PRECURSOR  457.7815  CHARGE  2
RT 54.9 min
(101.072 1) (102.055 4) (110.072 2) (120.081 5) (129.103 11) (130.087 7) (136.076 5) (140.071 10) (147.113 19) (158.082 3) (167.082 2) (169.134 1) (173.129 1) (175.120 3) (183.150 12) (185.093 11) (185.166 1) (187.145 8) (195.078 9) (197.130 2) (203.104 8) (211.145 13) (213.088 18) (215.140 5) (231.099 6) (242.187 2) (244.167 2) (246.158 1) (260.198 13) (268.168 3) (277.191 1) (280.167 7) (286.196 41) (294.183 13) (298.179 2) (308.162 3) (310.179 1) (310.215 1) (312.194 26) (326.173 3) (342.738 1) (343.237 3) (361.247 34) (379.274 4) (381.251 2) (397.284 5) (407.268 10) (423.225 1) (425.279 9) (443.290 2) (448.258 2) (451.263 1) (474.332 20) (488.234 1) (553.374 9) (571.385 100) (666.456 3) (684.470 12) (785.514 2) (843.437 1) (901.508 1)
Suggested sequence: ETLPLTLK
Conf.: firm, 99%
Monoisotopic mass: 913.5484 Da
Precursor error: +0.0 ppm
Matched intensity: 79%
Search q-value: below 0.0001
From protein: T-cell surface glycoprotein CD4 (Cd4, P06332)
Protein's organism: Mus musculus
Marked peaks: y5 = 571.39 | y5^2+ = 286.20 | y3 = 361.25 | internal TLP = 312.19 | y4 = 474.33 | y1 = 147.11 | b2-18 = 213.09 | internal TLP-18 = 294.18 | internal LP = 211.15 | y2 = 260.20 | internal LP-28 = 183.15 | y6 = 684.47 | y1-18 = 129.10 | y5-18 = 553.37 | internal TLPL = 425.28 | internal TL-28 = 187.15 | a2 = 203.10 | y1-17 = 130.09 | b2 = 231.10 | internal TL = 215.14 | a1 = 102.06 | y3-18 = 343.24 | b3-18 = 326.17 | y6-18 = 666.46 | internal TL-18 = 197.13 | y2-18 = 242.19 | y7 = 785.51 | b4-18 = 423.23 | y5-18^2+ = 277.19 | y6^2+ = 342.74

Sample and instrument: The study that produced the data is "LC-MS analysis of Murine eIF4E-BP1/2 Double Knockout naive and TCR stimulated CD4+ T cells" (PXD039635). The sample is from Mus musculus. The sample: material: CD4+ T cells. The proteins underwent trypsin digestion. Instrument for these spectra: Orbitrap Fusion.